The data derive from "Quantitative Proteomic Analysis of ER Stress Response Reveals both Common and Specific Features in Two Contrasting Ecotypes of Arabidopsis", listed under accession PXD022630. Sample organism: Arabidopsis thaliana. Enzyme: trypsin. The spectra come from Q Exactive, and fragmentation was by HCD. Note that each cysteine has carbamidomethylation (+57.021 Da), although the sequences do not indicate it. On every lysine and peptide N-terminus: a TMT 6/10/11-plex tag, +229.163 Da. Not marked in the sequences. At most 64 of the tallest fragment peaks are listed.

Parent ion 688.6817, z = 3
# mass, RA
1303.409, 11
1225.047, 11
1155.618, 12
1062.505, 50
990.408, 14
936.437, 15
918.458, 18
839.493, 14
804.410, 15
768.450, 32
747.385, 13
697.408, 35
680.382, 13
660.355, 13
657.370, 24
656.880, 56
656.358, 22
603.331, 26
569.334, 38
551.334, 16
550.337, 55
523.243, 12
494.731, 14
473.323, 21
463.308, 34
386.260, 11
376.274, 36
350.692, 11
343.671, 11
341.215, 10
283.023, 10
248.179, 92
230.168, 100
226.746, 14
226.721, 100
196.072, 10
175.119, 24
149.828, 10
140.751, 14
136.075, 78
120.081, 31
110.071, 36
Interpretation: ASSQGSGNSGYAAFSSK
Certainty: confident
Modifications: only the fixed ones
Theoretical neutral mass: 2063.0325 Da
Error: -4.5 ppm
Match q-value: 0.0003
Neutral mass: 2063.023 Da
Residues whose order the peaks leave open: A1-Q4, S9-G10
Peak identities: intact tag 230.168; imm(Y) 136.075; y3 550.337; b10 1062.505; y1 376.274; y4 697.408; y2 463.308; y5 768.450; imm(F) 120.081; b4 603.331; b8 918.458; y3 isotope 551.334; b7 804.410; y6 839.493; b5 660.355; y4-NH3 680.382; b6 747.385